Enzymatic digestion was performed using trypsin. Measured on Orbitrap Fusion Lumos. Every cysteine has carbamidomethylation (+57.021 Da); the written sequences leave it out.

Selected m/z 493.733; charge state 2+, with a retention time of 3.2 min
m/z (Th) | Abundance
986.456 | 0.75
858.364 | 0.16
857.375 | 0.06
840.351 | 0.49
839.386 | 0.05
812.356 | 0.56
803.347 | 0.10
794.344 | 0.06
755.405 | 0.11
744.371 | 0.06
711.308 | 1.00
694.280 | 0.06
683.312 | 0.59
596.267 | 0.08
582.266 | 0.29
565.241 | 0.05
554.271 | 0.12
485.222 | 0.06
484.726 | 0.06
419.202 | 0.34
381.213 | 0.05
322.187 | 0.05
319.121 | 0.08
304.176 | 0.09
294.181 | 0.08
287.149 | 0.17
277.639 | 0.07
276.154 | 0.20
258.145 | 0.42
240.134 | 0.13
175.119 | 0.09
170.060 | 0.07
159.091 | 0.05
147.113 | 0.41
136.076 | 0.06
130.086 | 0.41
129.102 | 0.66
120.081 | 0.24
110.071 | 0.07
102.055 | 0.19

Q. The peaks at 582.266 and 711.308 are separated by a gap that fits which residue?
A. The gap comes to 129.042. The residue that fits is glutamate (E), residue mass 129.043.

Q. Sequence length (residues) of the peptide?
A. Its length is 7 residues.

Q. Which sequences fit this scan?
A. {"FRDYEEK": "firm"}

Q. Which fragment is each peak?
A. 102.055: imm E, 120.081: imm F, 129.102: y1-H2O, 130.086: y1-NH3, 136.076: imm Y, 147.113: y1, 258.145: y2-H2O, 276.154: y2, 287.149: b2-NH3, 304.176: b2, 419.202: b3, 484.726: parent-H2O²⁺, 485.222: parent-NH3²⁺, 554.271: a4, 565.241: b4-NH3, 582.266: b4, 683.312: a5, 694.280: b5-NH3, 711.308: b5, 812.356: a6, 839.386: y6, 840.351: b6, 986.456: parent

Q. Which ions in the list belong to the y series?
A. y1, y2 and y6.

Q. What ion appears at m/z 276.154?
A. The identity of the m/z 276.154 peak is y2: the last 2 residues (EK), charge 1+.